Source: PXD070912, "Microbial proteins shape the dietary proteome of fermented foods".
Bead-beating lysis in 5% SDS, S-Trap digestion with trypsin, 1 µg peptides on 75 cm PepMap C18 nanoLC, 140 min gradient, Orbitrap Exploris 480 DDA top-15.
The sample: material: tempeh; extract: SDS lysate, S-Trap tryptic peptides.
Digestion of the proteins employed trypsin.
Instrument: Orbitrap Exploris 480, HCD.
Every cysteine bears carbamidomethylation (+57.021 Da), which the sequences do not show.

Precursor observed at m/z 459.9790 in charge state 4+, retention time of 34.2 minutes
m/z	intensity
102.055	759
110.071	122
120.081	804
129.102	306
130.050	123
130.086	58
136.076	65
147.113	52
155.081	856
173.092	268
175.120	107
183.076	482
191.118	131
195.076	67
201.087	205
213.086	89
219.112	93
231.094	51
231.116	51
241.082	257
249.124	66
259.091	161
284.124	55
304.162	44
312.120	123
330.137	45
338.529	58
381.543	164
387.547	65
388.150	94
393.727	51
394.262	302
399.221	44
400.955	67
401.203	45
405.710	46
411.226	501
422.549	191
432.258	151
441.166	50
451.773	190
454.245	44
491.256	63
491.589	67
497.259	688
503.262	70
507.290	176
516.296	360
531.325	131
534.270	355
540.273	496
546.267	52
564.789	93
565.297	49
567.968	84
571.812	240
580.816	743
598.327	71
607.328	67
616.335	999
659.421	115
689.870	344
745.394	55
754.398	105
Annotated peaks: 102.055 a1+, 120.081 immonium F, 173.092 a2+, 175.120 y1+, 183.076 b2-H2O+, 191.118 internal-FA-CO, 201.087 b2+, 219.112 internal-FA, 241.082 internal-EE-H2O, 259.091 internal-EE, 304.162 y2+, 312.120 b3-H2O+, 387.547 y9+++, 394.262 y6++, 411.226 y10+++, 432.258 y3+, 451.773 y7++, 503.262 y12+++, 507.290 y8-H2O++, 516.296 y8++, 531.325 y4+, 571.812 y9-H2O++, 580.816 y9++, 607.328 y10-H2O++, 616.335 y10++, 659.421 y5+, 689.870 y11++, 754.398 y12++
Ranked matches:
* EAEEFAEEDKKVKER (0.99)
Monoisotopic mass: 1835.8901 Da
Matched intensity: 62%
Stretches of unproven order: E1-A2